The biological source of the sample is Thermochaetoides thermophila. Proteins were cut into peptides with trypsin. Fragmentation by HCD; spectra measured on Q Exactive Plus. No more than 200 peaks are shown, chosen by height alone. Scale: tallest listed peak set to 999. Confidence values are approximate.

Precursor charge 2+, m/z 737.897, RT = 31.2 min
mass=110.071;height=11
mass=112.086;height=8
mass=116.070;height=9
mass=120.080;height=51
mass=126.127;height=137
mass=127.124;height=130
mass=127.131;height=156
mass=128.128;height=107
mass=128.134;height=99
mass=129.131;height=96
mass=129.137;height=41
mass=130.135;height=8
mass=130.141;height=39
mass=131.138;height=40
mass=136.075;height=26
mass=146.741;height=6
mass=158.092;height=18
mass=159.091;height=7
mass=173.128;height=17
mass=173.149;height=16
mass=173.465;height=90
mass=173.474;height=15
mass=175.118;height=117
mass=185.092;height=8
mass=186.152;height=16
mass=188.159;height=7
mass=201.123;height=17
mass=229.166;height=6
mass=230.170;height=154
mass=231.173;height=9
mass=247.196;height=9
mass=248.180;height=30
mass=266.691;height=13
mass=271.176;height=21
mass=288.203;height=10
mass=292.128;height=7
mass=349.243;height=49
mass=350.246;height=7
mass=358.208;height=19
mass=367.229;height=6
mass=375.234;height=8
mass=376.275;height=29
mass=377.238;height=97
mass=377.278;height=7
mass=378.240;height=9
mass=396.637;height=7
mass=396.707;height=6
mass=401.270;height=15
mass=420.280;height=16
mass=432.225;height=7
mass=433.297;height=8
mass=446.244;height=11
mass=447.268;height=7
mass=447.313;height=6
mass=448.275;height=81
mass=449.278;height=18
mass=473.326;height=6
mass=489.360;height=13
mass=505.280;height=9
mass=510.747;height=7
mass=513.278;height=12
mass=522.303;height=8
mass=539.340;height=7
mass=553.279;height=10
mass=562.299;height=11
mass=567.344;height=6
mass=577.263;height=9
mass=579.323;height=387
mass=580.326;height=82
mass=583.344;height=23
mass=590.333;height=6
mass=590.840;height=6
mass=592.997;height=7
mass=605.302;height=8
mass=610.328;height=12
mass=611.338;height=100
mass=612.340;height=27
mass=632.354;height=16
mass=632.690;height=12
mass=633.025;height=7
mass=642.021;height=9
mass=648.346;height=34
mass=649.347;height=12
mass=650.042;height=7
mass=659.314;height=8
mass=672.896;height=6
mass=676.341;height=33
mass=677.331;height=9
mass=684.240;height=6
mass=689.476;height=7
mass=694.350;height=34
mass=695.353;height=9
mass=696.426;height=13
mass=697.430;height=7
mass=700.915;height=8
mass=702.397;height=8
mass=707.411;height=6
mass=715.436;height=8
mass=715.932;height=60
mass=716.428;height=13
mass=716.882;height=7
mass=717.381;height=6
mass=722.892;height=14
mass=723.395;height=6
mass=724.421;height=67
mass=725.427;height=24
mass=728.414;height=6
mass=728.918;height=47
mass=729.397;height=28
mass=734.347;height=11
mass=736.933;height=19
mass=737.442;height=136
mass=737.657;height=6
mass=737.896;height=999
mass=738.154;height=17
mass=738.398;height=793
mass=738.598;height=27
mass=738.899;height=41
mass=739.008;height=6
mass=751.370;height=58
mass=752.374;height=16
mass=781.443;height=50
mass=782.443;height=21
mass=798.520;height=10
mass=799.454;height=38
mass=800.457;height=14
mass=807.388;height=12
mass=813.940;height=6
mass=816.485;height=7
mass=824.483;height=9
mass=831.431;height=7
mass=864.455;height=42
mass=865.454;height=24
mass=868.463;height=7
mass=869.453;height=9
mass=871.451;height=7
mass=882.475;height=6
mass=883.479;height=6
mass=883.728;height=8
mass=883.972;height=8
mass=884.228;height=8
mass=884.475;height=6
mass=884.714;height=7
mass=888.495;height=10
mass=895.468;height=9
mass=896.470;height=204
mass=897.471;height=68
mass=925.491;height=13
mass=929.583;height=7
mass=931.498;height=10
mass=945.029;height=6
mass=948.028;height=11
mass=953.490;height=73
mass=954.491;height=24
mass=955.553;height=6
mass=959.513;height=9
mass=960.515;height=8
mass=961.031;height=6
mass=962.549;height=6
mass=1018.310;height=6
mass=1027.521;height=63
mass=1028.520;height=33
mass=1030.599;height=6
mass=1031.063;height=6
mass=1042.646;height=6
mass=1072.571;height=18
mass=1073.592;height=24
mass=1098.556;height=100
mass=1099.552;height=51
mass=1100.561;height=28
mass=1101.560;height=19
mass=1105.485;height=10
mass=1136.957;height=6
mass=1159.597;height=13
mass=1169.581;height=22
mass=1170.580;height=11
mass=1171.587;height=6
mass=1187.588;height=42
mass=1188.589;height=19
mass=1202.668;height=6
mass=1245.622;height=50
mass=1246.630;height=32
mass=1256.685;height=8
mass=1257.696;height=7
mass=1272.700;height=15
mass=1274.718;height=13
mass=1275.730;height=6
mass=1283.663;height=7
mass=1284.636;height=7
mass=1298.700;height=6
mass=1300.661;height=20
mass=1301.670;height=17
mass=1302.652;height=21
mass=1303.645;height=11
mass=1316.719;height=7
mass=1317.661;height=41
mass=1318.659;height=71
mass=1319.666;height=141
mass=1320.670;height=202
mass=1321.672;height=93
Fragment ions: 175.12 is y1; 288.20 is y2; 375.23 is y3; 522.30 is y4; 579.32 is y5; 694.35 is y6; 751.37 is y7; 864.46 is y8; 1027.52 is y9; 1098.56 is y10; 377.24 is b1; 448.28 is b2; 611.34 is b3; 724.42 is b4; 781.44 is b5; 896.47 is b6; 953.49 is b7; 1187.59 is b9; 158.09 is y1-NH3; 271.18 is y2-NH3; 358.21 is y3-NH3; 505.28 is y4-NH3; 562.30 is y5-NH3; 676.34 is y6-H2O; 734.35 is y7-NH3; 1169.58 is b9-H2O; 349.24 is a1; 420.28 is a2; 583.34 is a3; 696.43 is a4; 925.49 is a7; 1159.60 is a9; 737.90 is prec++; 173.13 is internal-SI-CO; 201.12 is internal-SI; 292.13 is internal-GFS; 112.09 is Imm-R-NH3; 120.08 is Imm-F; 136.08 is Imm-Y; 230.17 is whole tag; 126.13 is tag reporter; 127.12 is tag reporter; 127.13 is tag reporter; 128.13 is tag reporter; 128.13 is tag reporter; 129.13 is tag reporter; 129.14 is tag reporter; 130.14 is tag reporter; 130.14 is tag reporter; 131.14 is tag reporter; 231.17 is whole tag isotope; 350.25 is a1 isotope; 378.24 is b1 isotope; 449.28 is b2 isotope; 580.33 is y5 isotope; 612.34 is b3 isotope; 695.35 is y6 isotope; 697.43 is a4 isotope; 725.43 is b4 isotope; 738.40 is prec++ isotope; 738.90 is prec++ 2nd isotope; 752.37 is y7 isotope; 782.44 is b5 isotope; 865.45 is y8 isotope; 897.47 is b6 isotope; 954.49 is b7 isotope; 1028.52 is y9 isotope; 1099.55 is y10 isotope; 1100.56 is y10 2nd isotope; 1101.56 is y10 3rd isotope; 1170.58 is b9-H2O isotope; 1171.59 is b9-H2O 2nd isotope; 1188.59 is b9 isotope
Top hit: [+229.1629]-FAYLGN[+0.9840]GFSIR - high
Mods: a TMT 6/10/11-plex tag on the N-terminus and deamidation on N6
Molecular formula: C67[13C]4H104N15[15N]O18
Calculated monoisotopic mass: 1473.7819 Da
Bond coverage: 10 of 10
Observed mass: 1473.779 Da
Residues the ladder does not order: none